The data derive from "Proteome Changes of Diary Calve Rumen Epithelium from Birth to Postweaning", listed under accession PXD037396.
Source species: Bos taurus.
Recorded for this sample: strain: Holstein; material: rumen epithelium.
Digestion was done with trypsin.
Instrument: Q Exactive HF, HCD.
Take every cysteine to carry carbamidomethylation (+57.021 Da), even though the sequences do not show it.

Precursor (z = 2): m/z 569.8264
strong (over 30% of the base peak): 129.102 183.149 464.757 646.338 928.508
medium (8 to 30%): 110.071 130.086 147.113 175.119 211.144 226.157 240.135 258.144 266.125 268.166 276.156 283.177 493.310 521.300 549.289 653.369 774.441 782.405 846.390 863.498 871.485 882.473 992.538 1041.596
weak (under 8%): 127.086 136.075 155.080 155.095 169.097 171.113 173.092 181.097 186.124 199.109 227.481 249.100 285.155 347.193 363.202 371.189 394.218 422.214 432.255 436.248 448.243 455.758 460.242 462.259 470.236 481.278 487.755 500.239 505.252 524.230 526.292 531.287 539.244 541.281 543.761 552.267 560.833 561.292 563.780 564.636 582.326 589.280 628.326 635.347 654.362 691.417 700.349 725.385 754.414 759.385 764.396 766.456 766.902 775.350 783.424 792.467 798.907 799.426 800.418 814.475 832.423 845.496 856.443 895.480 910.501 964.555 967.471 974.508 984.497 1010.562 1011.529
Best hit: PIGPKPTTAEK
Probability correct: 0.99
Not ruled out: none
Elemental formula: C51H87N13O16 | Calculated monoisotopic mass: 1137.6394 Da | Bond coverage: 10 of 10 | Protein match: Monocarboxylate transporter 1 (SLC16A1, Q3MHW6) | Protein positions: 197-207 | Protein's organism: Bos taurus | Residues whose order the peaks leave open: none
Fragment ions:
y1-H2O 129.102
y1-NH3 130.086
y1 147.113
internal IG 171.113
internal TA 173.092
internal PT-H2O 181.097
a2 183.149
internal PT 199.109
b2 211.144
internal PK 226.157
y2-H2O 258.144
b3 268.166
y2 276.156
internal GPK 283.177
y3 347.193
b9²⁺ 432.255
y8²⁺ 436.248
y4 448.243
y9-H2O²⁺ 455.758
y9²⁺ 464.757
b5 493.310
internal PTTAE 500.239
y10²⁺ 521.300
y5 549.289
y6-H2O 628.326
y6 646.338
b7 691.417
y7 774.441
b8 792.467
b9-H2O 845.496
b9 863.498
y8 871.485
y9-H2O 910.501
y9 928.508
b10 992.538
y10 1041.596